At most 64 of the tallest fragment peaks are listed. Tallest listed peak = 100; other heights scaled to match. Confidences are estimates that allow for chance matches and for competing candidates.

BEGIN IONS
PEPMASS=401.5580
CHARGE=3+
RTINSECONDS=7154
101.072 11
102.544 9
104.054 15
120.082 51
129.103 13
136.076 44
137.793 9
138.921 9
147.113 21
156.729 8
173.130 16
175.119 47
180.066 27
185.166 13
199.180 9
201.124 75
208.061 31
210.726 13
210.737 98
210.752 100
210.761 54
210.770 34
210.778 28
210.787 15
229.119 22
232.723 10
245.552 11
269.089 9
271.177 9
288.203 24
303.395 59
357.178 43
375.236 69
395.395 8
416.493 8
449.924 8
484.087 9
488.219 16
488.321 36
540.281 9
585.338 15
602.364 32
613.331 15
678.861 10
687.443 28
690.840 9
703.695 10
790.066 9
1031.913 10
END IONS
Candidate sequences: {"DLQMINISLR": 0.99}
Monoisotopic mass: 1201.6489 Da; Error: +2.7 ppm; Matched intensity: 34%; Backbone bonds with an ion: 8 of 9; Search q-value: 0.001; Order not fixed by the main ion series: D1-L2
Assignments: y(1) at 175.119; y(2) at 288.203; y(3) at 375.236; y(4) at 488.321; y(5) at 602.364; b(2) at 229.119; b(3) at 357.178; b(4) at 488.219; y(2)-NH3 at 271.177; y(5)-NH3 at 585.338; a(2) at 201.124; immonium Q at 101.072; immonium M at 104.054

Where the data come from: Origin (species): Drosophila melanogaster. Larvae grown on holidic food with light or isotope-labelled serine; total larval proteins reduced, alkylated, trypsin-digested, desalted on C18; LC-MS/MS on Q Exactive HF. Proteolytic enzyme: trypsin. The spectra were recorded with HCD fragmentation.